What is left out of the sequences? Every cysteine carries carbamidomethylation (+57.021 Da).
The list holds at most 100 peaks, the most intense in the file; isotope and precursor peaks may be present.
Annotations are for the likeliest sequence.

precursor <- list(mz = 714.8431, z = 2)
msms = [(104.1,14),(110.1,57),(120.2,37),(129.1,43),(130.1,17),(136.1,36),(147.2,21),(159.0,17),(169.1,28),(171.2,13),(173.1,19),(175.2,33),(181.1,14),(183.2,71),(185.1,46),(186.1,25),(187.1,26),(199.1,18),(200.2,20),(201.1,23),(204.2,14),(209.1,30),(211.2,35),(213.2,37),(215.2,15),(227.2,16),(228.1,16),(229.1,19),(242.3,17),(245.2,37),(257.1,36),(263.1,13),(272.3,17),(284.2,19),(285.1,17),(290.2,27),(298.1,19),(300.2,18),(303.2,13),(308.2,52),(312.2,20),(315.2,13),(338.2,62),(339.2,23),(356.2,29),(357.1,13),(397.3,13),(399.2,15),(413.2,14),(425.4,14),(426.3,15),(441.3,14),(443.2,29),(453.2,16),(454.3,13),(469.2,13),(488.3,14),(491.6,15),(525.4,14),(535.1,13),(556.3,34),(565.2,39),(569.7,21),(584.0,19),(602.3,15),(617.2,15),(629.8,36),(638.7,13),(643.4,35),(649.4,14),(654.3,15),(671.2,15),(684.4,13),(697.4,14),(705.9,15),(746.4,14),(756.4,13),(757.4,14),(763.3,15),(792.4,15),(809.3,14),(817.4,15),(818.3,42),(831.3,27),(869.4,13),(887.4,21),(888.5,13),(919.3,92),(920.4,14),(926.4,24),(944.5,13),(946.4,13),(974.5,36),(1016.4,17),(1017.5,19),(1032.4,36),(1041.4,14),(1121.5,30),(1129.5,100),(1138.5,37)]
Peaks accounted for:
175.2: y1+ +R
338.2: y2+ +Y
453.2: y3+ +D
671.2: y4+ +W(+31.99)
818.3: y5+ +F
919.3: y6+ +T
1032.4: y7+ +L
1129.5: y8+ +P
565.2: y8++
187.1: b2+ +AD
300.2: b3+ +I
397.3: b4+ +P
169.1: b2-H2O+
159.0: a2+
705.9: p-H2O++
120.2: imm F
136.1: imm Y
920.4: y6+ isotope
Peptide: ADIPLTFW(+31.99)DYR, high
Modifications: dioxidation on W8; Formula: C67H93N15O20; Calculated monoisotopic mass: 1427.6721 Da; Precursor error: -0.3 ppm; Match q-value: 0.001; Observed mass: 1427.672 Da; Order not shown by the fragments: A1-D2

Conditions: In terms of species, the sample is from Salmonella phage SPN3US. Experimental condition: material: cells; medium: M9CA medium with glucose. Enzyme used for proteolysis: trypsin. Instrument of acquisition: Orbitrap Fusion Lumos. The fragment scans are low resolution (about ±0.5 m/z).